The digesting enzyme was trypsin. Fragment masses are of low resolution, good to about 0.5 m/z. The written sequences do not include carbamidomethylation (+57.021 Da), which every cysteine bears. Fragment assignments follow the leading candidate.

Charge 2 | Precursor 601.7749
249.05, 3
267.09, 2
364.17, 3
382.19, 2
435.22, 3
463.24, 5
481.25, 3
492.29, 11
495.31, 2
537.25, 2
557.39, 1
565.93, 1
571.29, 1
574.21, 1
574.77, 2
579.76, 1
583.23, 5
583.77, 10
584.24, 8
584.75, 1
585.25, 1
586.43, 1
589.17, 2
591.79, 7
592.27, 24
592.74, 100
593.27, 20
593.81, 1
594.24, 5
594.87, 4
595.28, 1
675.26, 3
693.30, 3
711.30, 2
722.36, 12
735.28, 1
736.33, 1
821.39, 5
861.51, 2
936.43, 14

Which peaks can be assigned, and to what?
492.29: y4; 722.36: y6; 821.39: y7; 936.43: y8; 537.25: y9++; 267.09: b2; 481.25: b4; 711.30: b6; 249.05: b2-H2O; 364.17: b3-H2O; 463.24: b4-H2O; 592.27: b5-H2O; 693.30: b6-H2O; 592.74: parent-H2O++

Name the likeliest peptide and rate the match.
EHDVETPYGR [secure, 99%]

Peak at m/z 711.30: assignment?
The ion at m/z 711.30 is b6, corresponding to the first 6 residues (EHDVET), charge 1+.

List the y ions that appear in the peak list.
y4, y6, y7, y8 and y9.

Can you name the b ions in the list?
b2, b4 and b6.